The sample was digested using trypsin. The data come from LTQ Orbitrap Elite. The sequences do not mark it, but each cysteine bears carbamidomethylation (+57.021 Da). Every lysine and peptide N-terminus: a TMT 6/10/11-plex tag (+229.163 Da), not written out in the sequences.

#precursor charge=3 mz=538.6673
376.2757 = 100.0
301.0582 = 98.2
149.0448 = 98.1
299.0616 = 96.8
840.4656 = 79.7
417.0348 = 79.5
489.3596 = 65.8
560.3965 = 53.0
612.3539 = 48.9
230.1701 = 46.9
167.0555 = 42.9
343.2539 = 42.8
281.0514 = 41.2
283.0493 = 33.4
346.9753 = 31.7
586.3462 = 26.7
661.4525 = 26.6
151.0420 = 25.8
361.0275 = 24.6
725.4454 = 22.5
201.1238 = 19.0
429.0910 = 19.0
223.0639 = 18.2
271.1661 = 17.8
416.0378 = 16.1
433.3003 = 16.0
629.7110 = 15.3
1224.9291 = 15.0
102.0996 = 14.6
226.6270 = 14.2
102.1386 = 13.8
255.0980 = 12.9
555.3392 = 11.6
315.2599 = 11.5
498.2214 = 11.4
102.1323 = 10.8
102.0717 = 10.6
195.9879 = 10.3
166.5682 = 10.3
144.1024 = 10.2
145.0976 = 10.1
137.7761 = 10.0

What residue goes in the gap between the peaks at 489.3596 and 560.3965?
Gap: 71.0369 | Match: alanine (A) | Residue mass: 71.0371

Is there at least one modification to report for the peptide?
Modifications to report: none.

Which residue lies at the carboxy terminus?
K, that is, lysine.

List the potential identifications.
LPDGLDLTALK [very strong]

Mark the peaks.
376.28 y1; 489.36 y2; 560.40 y3; 343.25 b1; 555.34 b3; 612.35 b4; 725.45 b5; 840.47 b6; 315.26 a1; 498.22 internal PDGLD; 230.17 intact tag

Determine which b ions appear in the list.
b1, b3, b4, b5 and b6.

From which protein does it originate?
von Willebrand factor A domain containing 5B2 (Vwa5b2, D4A7U5), residues 1209 to 1219.

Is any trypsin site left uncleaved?
There are none.

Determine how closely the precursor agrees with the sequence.
The computed m/z is 538.6675; the error is therefore -0.3 ppm.